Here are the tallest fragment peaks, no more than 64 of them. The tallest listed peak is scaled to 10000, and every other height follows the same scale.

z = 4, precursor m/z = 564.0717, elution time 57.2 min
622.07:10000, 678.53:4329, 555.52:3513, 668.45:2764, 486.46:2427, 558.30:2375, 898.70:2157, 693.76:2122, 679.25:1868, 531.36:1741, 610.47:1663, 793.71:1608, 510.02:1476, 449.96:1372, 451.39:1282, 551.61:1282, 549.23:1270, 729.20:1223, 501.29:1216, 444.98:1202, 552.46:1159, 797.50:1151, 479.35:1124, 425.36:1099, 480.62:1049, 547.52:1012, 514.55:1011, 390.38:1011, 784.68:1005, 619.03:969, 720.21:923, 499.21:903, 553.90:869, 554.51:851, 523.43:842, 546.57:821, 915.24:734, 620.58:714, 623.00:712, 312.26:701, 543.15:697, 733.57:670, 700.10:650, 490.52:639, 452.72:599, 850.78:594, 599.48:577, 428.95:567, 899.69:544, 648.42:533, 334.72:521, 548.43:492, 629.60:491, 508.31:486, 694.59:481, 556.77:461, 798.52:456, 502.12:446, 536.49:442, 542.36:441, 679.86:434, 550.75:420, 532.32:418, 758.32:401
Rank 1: [TMTpro]-LRAENLQLLTENELHR
Confidence: 0.99
Mods: a TMTpro tag on the N-terminus | Intensity explained: 43% | Cleavages seen: 8 of 15 | Protein: Protein HEXIM1 (HEXIM1, O94992) | Taxon: Homo sapiens | Observed mass: 2252.258 Da | Order not fixed by the main ion series: L1-N5, L6-L8, H15-R16
Annotation: b8++ at 622.07, b9++ at 678.53, y5+ at 668.45, y7+ at 898.70, b11++ at 793.71, b10++ at 729.20, b5++ at 444.98, y6+ at 797.50, y3+ at 425.36, a1+ at 390.38, b11-H2O++ at 784.68, b10-H2O++ at 720.21, y4+ at 554.51, a2+ at 546.57, b13++ at 915.24, y2+ at 312.26, b12++ at 850.78, y7+ M+1 at 899.69, y6+ M+1 at 798.52

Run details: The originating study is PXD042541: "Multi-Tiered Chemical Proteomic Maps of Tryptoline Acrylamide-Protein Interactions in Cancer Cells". This sample is of Homo sapiens origin. Experimental condition: strain: Ramos; material: cells. Enzyme: trypsin. Fragmentation by CID. Fragment masses are of low resolution, good to about 0.5 m/z.